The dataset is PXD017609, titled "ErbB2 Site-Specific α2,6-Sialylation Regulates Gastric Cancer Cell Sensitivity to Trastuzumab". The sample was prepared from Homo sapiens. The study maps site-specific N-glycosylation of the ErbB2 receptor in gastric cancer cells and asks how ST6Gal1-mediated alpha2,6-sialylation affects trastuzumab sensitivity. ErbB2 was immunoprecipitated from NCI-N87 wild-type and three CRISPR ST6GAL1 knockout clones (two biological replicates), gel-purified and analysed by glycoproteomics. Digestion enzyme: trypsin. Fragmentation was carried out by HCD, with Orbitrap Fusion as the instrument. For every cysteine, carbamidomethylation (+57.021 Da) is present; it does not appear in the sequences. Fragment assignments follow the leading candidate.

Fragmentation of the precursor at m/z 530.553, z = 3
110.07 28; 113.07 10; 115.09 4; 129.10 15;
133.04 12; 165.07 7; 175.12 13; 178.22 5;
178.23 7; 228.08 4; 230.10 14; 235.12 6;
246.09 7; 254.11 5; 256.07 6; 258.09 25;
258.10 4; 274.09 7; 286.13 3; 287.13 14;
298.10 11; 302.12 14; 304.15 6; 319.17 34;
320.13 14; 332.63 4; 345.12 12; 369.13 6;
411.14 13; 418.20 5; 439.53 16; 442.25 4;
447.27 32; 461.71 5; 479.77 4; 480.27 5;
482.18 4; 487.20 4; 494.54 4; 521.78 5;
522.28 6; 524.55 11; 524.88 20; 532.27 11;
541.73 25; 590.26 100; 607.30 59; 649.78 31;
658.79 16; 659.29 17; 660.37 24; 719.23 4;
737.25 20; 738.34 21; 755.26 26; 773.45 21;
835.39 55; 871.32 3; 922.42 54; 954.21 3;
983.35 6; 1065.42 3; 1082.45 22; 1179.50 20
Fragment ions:
175.12 y(1) +R
319.17 y(3) +GS
447.27 y(4) +K
607.30 y(5) +C
304.15 y(5)^2+
738.34 y(6) +M
835.39 y(7) +P
418.20 y(7)^2+
922.42 y(8) +S
461.71 y(8)^2+
1082.45 y(9) +C
541.73 y(9)^2+
1179.50 y(10) +P
590.26 y(10)^2+
658.79 y(11)^2+ +H
439.53 y(11)^3+
274.09 b(2) +(ac)-AC
411.14 b(3) +H
755.26 b(6) +PCS
983.35 b(8) +PM
1065.42 y(9)-NH3
649.78 y(11)-H2O^2+
256.07 b(2)-H2O
737.25 b(6)-H2O
369.13 b(6)-H2O^2+
246.09 a(2)
524.55 p-H2O^3+
230.10 int(PC-CO)
235.12 int(HP)
258.09 int(PC)
298.10 int(CH)
345.12 int(PCS)
482.18 int(HPCS)
110.07 imm. H
133.04 imm. C(cam)
524.88 p-H2O^3+ iso1
659.29 y(11)^2+ iso1
Possible peptides:
- (ac)-ACHPCSPMCKGSR: 90%
Mods: acetylation on the N-terminus
Calculated mass: 1588.6367 Da
Cleavages seen: 10 of 12
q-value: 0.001
Protein match: Receptor tyrosine-protein kinase erbB-2 (ERBB2, P04626)
Residues whose order the peaks leave open: A1-C2, G11-S12